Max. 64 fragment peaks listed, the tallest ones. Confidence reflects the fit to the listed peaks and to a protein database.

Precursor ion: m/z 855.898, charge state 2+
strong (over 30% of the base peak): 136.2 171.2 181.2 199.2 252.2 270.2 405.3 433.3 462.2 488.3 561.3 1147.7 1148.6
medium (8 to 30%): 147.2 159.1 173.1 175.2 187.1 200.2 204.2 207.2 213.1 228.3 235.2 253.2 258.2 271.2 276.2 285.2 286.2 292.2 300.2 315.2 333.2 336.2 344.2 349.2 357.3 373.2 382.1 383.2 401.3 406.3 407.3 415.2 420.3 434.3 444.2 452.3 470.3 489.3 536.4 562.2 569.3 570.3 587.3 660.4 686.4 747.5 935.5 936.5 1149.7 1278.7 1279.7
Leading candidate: PTAYMPDSTSVVEGEK (99%)
Modified residues: none; Monoisotopic mass: 1709.7818 Da; Explained intensity: 64%; Protein: Basigin (LOC726060, A0A7M7IUP5); Precursor neutral mass: 1709.781 Da
Fragment matches: 136.2 is imm Y, 147.2 is y1, 171.2 is a2, 181.2 is b2-H2O, 199.2 is b2, 252.2 is b3-H2O, 258.2 is y2-H2O, 270.2 is b3, 276.2 is y2, 315.2 is y3-H2O, 333.2 is y3, 405.3 is a4, 415.2 is b4-H2O, 433.3 is b4, 434.3 is b4 M+1, 444.2 is y4-H2O, 462.2 is y4, 536.4 is a5, 561.3 is y5, 562.2 is y5 M+1, 660.4 is y6, 747.5 is y7, 935.5 is y9, 936.5 is y9 M+1, 1147.7 is y11, 1148.6 is y11 M+1, 1278.7 is y12, 1279.7 is y12 M+1

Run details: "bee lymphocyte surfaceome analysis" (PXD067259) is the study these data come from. Sample organism: Apis mellifera. Sample conditions: material: hemocytes; extract: cell-surface tryptic shaving peptides. Peptides were produced with trypsin as the protease. The instrument in this experiment was Orbitrap Exploris 240; ions were fragmented by HCD. MS2 resolution: low (0.5 m/z tolerance).